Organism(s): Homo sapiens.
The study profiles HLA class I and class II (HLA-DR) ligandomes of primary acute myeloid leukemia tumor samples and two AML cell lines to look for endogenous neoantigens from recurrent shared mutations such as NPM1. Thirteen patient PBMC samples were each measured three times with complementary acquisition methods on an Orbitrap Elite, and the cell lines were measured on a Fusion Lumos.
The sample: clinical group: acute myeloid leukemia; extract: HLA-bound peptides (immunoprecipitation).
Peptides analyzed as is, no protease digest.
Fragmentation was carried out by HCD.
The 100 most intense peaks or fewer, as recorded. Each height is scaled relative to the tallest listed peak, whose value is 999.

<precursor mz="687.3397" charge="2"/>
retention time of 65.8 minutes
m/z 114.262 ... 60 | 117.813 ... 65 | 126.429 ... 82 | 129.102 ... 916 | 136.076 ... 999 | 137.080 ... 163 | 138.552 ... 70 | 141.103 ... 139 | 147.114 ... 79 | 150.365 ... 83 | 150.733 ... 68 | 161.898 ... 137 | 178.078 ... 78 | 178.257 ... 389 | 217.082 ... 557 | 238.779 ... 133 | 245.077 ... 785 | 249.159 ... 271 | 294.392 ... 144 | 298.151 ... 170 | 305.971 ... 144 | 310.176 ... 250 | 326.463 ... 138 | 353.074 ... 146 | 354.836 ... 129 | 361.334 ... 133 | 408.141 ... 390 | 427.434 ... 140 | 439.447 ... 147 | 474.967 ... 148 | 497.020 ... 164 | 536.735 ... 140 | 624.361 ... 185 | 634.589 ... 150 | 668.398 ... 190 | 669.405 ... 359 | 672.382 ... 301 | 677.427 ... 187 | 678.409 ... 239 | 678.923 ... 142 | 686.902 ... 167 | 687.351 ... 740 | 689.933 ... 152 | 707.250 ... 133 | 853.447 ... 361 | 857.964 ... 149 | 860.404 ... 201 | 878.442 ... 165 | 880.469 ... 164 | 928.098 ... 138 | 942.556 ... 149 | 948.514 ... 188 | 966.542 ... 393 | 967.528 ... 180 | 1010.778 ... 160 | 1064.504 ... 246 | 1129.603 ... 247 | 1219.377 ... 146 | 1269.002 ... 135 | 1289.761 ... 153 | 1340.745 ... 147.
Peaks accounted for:
136.076 Imm-Y
137.080 Imm-Y iso1
217.082 a2
245.077 b2
310.176 y2
408.141 b3
966.542 y7
1064.504 b8
1129.603 y8
Best match: DEYLTKQWKY
Match probability: 99%
Modified residues: none; Share of listed intensity explained: 29%; Cleavages seen: 3 of 9; Protein's organism: Homo sapiens